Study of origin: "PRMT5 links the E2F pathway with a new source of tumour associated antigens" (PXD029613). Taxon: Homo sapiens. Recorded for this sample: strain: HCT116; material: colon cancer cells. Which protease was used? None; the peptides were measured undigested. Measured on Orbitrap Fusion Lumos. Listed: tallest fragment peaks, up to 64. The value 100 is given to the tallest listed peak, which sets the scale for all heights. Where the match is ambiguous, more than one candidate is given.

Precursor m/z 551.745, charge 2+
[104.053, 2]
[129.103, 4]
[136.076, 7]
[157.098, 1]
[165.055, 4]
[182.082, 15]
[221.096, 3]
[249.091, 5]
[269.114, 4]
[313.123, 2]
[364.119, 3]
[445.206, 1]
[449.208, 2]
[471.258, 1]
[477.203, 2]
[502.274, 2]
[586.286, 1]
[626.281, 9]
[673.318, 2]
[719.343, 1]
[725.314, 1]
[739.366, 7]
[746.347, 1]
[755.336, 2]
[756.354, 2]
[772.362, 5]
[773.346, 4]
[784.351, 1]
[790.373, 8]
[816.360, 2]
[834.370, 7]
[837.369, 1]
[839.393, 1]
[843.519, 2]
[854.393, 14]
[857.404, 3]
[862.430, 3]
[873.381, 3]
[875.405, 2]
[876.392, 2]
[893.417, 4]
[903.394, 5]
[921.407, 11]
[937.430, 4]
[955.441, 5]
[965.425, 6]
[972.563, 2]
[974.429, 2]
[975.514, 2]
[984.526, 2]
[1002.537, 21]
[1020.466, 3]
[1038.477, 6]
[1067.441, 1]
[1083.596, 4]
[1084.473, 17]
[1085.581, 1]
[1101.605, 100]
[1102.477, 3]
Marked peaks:
y1	182.082
y2	313.123
y7	873.381
y8	974.429
b7	790.373
b8	921.407
b7-H2O	772.362
b7-NH3	773.346
b8-H2O	903.394
a8	893.417
imm(M)	104.053
imm(Y)	136.076
Peptide: QTSRDTTMY, probability 95%
Modifications: none; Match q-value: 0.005; From protein: Mitochondrial-processing peptidase subunit alpha (PMPCA, Q10713); Species: Homo sapiens
Looks chimeric with: M[+15.9949]TDIKNDSY/2 at m/z 551.74, with b2 249.091, y2 269.114, b3 364.119, b4 477.203, y5 626.281, b6 719.343, y6 739.366, b7 834.370, y7 854.393, y8 955.441